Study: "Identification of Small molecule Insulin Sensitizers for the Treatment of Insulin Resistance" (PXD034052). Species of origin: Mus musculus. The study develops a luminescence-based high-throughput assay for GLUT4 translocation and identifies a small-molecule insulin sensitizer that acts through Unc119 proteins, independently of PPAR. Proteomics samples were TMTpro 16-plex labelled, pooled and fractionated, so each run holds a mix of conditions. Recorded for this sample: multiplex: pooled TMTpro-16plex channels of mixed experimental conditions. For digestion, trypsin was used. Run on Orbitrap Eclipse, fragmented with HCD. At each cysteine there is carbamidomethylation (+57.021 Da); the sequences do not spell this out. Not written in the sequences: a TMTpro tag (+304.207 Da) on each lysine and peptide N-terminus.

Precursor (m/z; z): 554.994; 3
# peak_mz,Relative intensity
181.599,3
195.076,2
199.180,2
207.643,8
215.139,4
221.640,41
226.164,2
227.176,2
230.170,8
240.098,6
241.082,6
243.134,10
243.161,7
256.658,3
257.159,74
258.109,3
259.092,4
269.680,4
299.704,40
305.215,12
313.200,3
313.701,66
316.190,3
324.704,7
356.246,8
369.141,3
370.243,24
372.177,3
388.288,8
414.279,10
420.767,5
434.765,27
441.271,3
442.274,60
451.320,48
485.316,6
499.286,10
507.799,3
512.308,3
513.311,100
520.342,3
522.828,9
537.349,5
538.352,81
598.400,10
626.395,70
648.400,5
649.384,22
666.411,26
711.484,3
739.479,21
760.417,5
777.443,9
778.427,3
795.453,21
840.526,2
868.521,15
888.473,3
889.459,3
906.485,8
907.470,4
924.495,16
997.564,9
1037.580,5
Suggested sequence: HALLEEQSK [very high]
Molecular formula: C61[13C]14H125N15[15N]4O22
Calculated mass: 1661.9598 Da
Matched intensity: 87%
Bonds covered: 8 of 8
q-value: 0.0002
Protein: Alpha-actinin-4 (Actn4, P57780)
Location: 636-644
Precursor neutral mass: 1661.960 Da
Termini: one end was not made by the enzyme
Annotation:
m/z 451.320: y1
m/z 226.164: y1(2+)
m/z 538.352: y2
m/z 269.680: y2(2+)
m/z 666.411: y3
m/z 795.453: y4
m/z 924.495: y5
m/z 1037.580: y6
m/z 442.274: b1
m/z 221.640: b1(2+)
m/z 513.311: b2
m/z 257.159: b2(2+)
m/z 626.395: b3
m/z 313.701: b3(2+)
m/z 739.479: b4
m/z 370.243: b4(2+)
m/z 868.521: b5
m/z 434.765: b5(2+)
m/z 997.564: b6
m/z 499.286: b6(2+)
m/z 520.342: y2-H2O
m/z 648.400: y3-H2O
m/z 649.384: y3-NH3
m/z 324.704: y3-H2O(2+)
m/z 777.443: y4-H2O
m/z 778.427: y4-NH3
m/z 906.485: y5-H2O
m/z 907.470: y5-NH3
m/z 414.279: a1
m/z 485.316: a2
m/z 598.400: a3
m/z 711.484: a4
m/z 840.526: a5
m/z 199.180: internal LL-CO
m/z 215.139: internal LE-CO
m/z 227.176: internal LL
m/z 240.098: internal EQ-H2O
m/z 241.082: internal EE-H2O
m/z 243.134: internal LE
m/z 258.109: internal EQ
m/z 259.092: internal EE
m/z 372.177: internal LEE
m/z 305.215: intact tag